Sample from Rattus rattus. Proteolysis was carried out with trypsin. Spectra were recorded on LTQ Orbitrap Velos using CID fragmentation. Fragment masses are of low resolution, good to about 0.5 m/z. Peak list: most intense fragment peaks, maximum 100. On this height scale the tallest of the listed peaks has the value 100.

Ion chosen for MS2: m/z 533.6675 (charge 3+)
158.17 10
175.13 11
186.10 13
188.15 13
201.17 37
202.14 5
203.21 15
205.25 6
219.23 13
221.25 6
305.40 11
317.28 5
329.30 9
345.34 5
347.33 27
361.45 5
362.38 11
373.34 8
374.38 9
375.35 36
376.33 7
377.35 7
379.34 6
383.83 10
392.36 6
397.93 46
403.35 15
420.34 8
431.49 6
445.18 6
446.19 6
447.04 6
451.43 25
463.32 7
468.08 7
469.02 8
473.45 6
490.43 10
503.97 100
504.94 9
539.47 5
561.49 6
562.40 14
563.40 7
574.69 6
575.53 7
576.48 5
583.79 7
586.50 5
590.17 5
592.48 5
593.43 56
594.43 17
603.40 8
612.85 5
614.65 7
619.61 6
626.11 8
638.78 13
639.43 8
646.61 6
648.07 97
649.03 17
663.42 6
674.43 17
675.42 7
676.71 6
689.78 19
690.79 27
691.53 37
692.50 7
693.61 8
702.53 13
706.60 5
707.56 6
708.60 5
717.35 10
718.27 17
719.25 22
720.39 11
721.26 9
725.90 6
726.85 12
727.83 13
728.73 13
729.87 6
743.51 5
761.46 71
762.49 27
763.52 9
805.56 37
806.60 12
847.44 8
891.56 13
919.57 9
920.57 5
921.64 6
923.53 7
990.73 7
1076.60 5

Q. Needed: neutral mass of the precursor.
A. First m/z − 1.00728, then × 3: 1597.981 Da.

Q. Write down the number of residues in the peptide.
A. It contains 7 residues.

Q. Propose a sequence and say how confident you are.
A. (+304.21)-GK(+304.21)PDAAK(+304.21)
Reliability: 0.98

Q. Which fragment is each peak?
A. 362.38 b1+, 397.93 b2++, 403.35 y5++, 451.43 y1+, 503.97 b4++, 539.47 b5++, 593.43 y3+, 594.43 y3+ M+1, 619.61 y6++, 805.56 y5+, 806.60 y5+ M+1, 891.56 b3+

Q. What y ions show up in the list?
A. y1, y3, y5 and y6.

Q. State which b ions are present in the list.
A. b1, b2, b3, b4 and b5.

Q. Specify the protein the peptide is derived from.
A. High mobility group protein B1 (Hmgb1, P63159, Rattus norvegicus), residues 166 to 172; number of other genes with the same peptide: 9.